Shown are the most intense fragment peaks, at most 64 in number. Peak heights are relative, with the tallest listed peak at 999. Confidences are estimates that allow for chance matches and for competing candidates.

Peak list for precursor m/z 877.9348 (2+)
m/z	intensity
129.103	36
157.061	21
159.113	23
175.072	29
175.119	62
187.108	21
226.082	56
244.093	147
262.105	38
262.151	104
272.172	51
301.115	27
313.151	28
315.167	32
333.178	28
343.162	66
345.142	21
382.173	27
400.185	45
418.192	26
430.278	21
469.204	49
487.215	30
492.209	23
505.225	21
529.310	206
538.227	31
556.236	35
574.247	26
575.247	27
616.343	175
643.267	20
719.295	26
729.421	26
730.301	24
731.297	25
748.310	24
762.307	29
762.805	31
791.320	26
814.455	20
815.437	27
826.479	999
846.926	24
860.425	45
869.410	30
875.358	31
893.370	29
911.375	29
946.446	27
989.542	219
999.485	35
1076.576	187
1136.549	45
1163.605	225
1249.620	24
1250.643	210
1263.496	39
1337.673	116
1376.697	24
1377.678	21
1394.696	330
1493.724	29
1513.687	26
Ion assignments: y1 175.119, y2 262.151, y5 529.310, y6 616.343, y7 729.421, y8 826.479, y9 989.542, y10 1076.576, y11 1163.605, y12 1250.643, y13 1337.673, y14 1394.696, b2 175.072, b3 262.105, b5 418.192, b6 505.225, b16 1493.724, y14-NH3 1377.678, b2-H2O 157.061, b3-H2O 244.093, b4-H2O 343.162, b5-H2O 400.185, b6-H2O 487.215, b7-H2O 574.247, b9-H2O 748.310, b10-H2O 911.375, internal SV-CO 159.113, internal SV 187.108
ID: SSSVGSSSSYPISPAVSR [99%]
PTMs: none; Chemical formula: C73H119N21O29; Calculated mass: 1753.8483 Da; Explained intensity: 76%; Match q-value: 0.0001; Protein match: Plectin (PLEC, Q15149); Location: 4384-4401; Taxon: Homo sapiens; Precursor neutral mass: 1753.855 Da

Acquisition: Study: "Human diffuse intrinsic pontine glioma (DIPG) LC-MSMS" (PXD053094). Taxonomy: Homo sapiens. Sample details: material: anti-Flag immunoprecipitate from whole-cell lysate; extract: Flag affinity pull-down, SDS-PAGE gel bands. Protease for the digest: trypsin. These are HCD spectra acquired on Q Exactive HF.